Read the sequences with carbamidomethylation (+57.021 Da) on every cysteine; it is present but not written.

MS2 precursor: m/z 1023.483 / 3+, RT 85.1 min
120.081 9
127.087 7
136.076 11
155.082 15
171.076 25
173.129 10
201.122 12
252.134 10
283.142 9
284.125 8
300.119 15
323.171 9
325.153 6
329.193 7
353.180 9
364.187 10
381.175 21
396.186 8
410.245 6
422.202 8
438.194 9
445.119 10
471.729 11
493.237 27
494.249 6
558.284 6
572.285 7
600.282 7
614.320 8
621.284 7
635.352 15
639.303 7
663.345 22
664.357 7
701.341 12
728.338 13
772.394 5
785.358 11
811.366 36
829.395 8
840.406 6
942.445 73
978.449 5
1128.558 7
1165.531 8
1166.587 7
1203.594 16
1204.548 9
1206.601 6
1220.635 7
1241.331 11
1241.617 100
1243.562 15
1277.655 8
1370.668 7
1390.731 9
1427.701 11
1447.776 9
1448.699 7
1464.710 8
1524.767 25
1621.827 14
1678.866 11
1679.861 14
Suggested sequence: GLP[+15.9949]GPPGAP[+15.9949]GPQGFQGPPGEP[+15.9949]GEP[+15.9949]GASGPMGPR - 35%
Neutral mass: 3067.427 Da
Annotation:
y3: 329.19
y7: 701.34
y9: 829.40
y10: 942.45
y10^2: 471.73
y13^2: 621.28
y17^2: 811.37
b8: 663.35
b4-18: 323.17
a8: 635.35
internal GPP: 252.13
internal GPQ: 283.14
internal PGE: 284.13
internal GEP[+15.9949]: 300.12
internal PPGE: 381.18
internal P[+15.9949]GPQ: 396.19
internal P[+15.9949]GPPG: 422.20
internal P[+15.9949]GPPGA: 493.24
internal P[+15.9949]GPQGF: 600.28
Imm-F: 120.08
internal P[+15.9949]GPPGA M+1: 494.25
b8 M+1: 664.36

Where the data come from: In terms of species, the sample is from Homo sapiens. Sample details: material: umbilical artery; treatment: decellularized (CHAPS then SDS detergent). Enzyme used for proteolysis: trypsin. The spectra come from LTQ, and fragmentation was by HCD.